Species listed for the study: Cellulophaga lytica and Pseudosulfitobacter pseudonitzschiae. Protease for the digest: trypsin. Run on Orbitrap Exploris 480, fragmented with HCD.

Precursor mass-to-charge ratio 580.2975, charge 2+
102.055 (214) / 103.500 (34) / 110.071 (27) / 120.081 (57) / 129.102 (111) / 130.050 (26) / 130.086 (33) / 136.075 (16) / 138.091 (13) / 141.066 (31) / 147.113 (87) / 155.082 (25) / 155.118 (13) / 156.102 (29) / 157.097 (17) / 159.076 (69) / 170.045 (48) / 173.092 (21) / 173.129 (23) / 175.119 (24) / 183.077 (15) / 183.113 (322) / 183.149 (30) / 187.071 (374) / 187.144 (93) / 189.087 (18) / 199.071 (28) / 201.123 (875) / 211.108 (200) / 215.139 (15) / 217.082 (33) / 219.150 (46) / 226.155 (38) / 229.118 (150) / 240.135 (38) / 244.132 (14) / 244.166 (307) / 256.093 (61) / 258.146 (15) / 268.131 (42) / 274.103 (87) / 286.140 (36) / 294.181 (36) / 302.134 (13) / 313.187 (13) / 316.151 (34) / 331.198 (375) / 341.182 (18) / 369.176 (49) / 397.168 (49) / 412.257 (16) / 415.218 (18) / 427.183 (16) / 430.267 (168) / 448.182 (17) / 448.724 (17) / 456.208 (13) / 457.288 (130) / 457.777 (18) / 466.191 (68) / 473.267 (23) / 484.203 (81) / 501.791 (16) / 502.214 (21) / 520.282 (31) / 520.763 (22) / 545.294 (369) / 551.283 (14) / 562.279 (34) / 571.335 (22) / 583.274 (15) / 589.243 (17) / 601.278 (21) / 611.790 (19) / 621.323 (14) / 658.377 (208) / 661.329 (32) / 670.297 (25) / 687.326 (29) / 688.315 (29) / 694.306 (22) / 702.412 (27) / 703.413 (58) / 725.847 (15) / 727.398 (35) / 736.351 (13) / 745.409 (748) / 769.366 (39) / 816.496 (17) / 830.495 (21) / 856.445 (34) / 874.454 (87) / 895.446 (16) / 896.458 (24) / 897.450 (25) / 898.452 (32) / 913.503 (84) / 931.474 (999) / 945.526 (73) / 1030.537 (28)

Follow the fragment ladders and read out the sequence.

The precursor has m/z 580.2975 and charge 2+, which gives a neutral mass of 1158.580 Da.

Here is the y series, read from the C-terminus and starting from water plus a proton (19.018):
y1 147.113: +128.095 = K
y2 244.166: +97.053 = P
y3 331.198: +87.032 = S
y4 430.267: +99.069 = V
y5 545.294: +115.027 = D
y6 658.377: +113.083 = L/I
y7 745.409: +87.032 = S
y8 874.454: +129.045 = E
y9 931.474: +57.020 = G
y10 1030.537: +99.063 = V
From the final y ion to the whole peptide (MH+): 129.05 = E

From a start of one proton (1.007), the b ions read from the N-terminal end:
b2 229.118: +228.111 = a mass that would fit D + L/I, or E + V, or M + P
b3 286.140: +57.022 = G
b5 502.214: +216.074 = a mass that would fit C + L/I, or D + T, or E + S

Peptide matched to the spectrum: EVGESIDVSPK, computed mass 1158.577 Da. Caveat: nothing in these steps tells L from I.

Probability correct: 99%
Fragment annotation: 147.113 [y_1]; 244.166 [y_2]; 331.198 [y_3]; 430.267 [y_4]; 545.294 [y_5]; 658.377 [y_6]; 745.409 [y_7]; 874.454 [y_8]; 931.474 [y_9]; 1030.537 [y_10]; 229.118 [b_2]; 286.140 [b_3]; 502.214 [b_5]; 129.102 [y_1-18]; 130.086 [y_1-17]; 226.155 [y_2-18]; 313.187 [y_3-18]; 412.257 [y_4-18]; 727.398 [y_7-18]; 856.445 [y_8-18]; 211.108 [b_2-18]; 268.131 [b_3-18]; 397.168 [b_4-18]; 484.203 [b_5-18]; 102.055 [a_1]; 201.123 [a_2]; 258.146 [a_3]; 157.097 [int VG]; 159.076 [int GE-28]; 187.071 [int GE]; 189.087 [int ES-28]; 199.071 [int ES-18]; 217.082 [int ES]; 256.093 [int GES-18]; 274.103 [int GES]; 302.134 [int DVS]; 316.151 [int SID]; 415.218 [int SIDV]